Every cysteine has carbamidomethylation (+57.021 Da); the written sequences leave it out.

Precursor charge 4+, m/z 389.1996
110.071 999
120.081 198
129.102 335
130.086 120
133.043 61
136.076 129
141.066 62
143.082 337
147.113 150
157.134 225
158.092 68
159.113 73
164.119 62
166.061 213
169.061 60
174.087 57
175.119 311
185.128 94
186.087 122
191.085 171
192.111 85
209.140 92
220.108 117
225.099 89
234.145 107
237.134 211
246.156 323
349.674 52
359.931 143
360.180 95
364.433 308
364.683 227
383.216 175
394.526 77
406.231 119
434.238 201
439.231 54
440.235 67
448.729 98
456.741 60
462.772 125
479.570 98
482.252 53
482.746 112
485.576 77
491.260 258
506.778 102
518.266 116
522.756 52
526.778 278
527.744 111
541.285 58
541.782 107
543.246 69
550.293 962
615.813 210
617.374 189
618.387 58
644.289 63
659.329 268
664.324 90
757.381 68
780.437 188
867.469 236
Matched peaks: [(175.12, "y1"), (246.16, "y2"), (383.22, "y3"), (192.11, "y3^2"), (543.25, "y4"), (644.29, "y5"), (757.38, "y6"), (506.78, "y8^2"), (550.29, "y9^2"), (615.81, "y10^2"), (659.33, "y11^2"), (485.58, "y12^3"), (364.43, "y12^4"), (237.13, "b2"), (158.09, "y1-NH3"), (448.73, "y7-NH3^2"), (541.29, "y9-H2O^2"), (541.78, "y9-NH3^2"), (209.14, "a2"), (225.10, "HS internal"), (110.07, "Imm-H"), (133.04, "Imm-C(cam)"), (364.68, "y12^4 M+1")]
Candidates:
* VHSMSVRLTCHAR (confidence 99%)
PTMs: only the fixed ones
Elemental formula: C63H108N24O18S2
Calculated monoisotopic mass: 1552.7715 Da
Precursor mass error: -1.4 ppm
Share of listed intensity explained: 48%
Measured neutral mass: 1552.769 Da
Residues the ladder does not order: V6-R7

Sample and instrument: Sample details: run type: standard. Spectra were acquired by HCD fragmentation. Origin: chemical peptide synthesis.